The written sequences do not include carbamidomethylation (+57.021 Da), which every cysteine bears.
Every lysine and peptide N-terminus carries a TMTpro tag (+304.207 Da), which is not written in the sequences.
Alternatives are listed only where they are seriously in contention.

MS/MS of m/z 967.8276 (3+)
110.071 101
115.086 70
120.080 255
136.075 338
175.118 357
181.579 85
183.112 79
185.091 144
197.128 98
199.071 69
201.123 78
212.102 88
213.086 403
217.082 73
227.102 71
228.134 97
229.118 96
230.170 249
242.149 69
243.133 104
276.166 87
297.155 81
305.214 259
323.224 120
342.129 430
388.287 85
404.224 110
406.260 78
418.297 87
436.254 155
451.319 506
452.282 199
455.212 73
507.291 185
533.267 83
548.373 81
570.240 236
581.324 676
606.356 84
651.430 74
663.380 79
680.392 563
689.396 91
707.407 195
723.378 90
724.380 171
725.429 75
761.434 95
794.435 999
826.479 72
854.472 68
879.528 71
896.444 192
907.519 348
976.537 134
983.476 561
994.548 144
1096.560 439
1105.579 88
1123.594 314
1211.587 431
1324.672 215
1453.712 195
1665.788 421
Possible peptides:
1) FEVNISELPDEIDISSYIEQTR (very strong, 99%)
Modifications: only the fixed ones
Precursor error: -0.2 ppm
Share of listed intensity explained: 74%
Backbone bonds with an ion: 18 of 21
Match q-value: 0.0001
Peak assignments:
b4	794.435
b2	581.324
b3	680.392
y8	983.476
y9	1096.560
y10	1211.587
internal PDE	342.129
y14	1665.788
internal PD	213.086
y1	175.118
b5	907.519
imm Y	136.075
b7	1123.594
cleaved tag	305.214
imm F	120.080
internal PDEID	570.240
y11	1324.672
b1	452.282
y12	1453.712
y7	896.444
b6	994.548
internal PD-CO	185.091
b6-H2O	976.537
y3	404.224
internal EL	243.133
internal NI	228.134
internal EV	229.118
b7-H2O	1105.579
y2	276.166
y4	533.267
internal IS-H2O	183.112
internal IS	201.123
internal SE	217.082
internal ELPD	455.212
a5	879.528
internal SE-H2O	199.071

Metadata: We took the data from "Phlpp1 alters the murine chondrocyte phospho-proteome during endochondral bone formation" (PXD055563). Species sampled: Mus musculus. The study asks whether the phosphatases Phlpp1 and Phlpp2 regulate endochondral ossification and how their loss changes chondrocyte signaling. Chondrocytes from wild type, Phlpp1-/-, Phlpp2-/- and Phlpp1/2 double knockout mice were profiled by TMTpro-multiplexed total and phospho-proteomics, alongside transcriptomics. Conditions of this sample: material: chondrocytes; extract: total protein (unenriched); fraction: 10. Proteolysis was carried out with trypsin. Instrument = Orbitrap Fusion Lumos.